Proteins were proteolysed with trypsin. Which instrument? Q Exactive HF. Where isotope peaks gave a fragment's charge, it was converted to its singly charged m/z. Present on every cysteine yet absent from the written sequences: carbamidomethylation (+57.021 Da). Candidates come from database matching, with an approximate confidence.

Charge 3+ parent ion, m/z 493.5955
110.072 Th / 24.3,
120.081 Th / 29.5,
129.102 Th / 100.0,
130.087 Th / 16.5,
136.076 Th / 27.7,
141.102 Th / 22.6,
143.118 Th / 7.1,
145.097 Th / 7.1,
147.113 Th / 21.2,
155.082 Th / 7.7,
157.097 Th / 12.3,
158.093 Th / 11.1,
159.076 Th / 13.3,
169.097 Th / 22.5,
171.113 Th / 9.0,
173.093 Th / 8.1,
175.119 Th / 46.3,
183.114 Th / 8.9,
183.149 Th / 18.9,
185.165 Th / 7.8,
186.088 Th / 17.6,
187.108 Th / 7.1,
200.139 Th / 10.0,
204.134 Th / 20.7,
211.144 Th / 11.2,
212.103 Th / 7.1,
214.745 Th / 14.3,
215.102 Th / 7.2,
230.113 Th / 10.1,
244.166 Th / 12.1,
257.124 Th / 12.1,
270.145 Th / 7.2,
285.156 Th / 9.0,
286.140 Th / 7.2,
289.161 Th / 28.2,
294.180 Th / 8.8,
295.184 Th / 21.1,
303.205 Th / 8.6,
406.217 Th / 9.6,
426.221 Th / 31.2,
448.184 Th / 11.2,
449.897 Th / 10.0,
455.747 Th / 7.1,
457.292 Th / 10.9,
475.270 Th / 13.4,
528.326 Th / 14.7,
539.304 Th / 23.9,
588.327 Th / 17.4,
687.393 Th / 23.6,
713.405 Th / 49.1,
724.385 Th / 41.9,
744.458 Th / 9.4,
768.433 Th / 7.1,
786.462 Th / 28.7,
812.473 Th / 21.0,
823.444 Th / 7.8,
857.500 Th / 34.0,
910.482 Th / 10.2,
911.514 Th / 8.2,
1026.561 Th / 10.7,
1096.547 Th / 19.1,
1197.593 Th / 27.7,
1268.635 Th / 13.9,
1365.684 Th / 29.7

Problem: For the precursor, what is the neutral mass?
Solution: Neutral mass: 1477.765 Da; formula: (m/z − 1.00728) × 3.

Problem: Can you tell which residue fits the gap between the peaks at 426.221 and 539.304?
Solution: Subtraction gives 113.083, which matches the residue mass of leucine or isoleucine (L/I) (113.084).

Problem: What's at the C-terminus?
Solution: R, arginine.

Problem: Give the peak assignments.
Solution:
* 175.119 = y1
* 289.161 = y3
* 426.221 = y4
* 539.304 = y5
* 724.385 = y7
* 823.444 = y8
* 910.482 = y9
* 455.747 = y9++
* 1096.547 = y11
* 1197.593 = y12
* 1268.635 = y13
* 1365.684 = y14
* 211.144 = b2
* 158.093 = y1-NH3
* 183.149 = a2
* 212.103 = ATG-H2O internal
* 230.113 = ATG internal
* 270.145 = PAT internal
* 285.156 = VGQ internal
* 110.072 = Imm-H

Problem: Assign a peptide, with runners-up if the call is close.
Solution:
- LPATGESVGQLHGGR [firm, 99%]

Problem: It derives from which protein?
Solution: Prolyl endopeptidase (LOC100840983, A0A0Q3KZN1), residues 417 to 431.

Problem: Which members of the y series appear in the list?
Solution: y1, y3, y4, y5, y7, y8, y9, y11, y12, y13 and y14.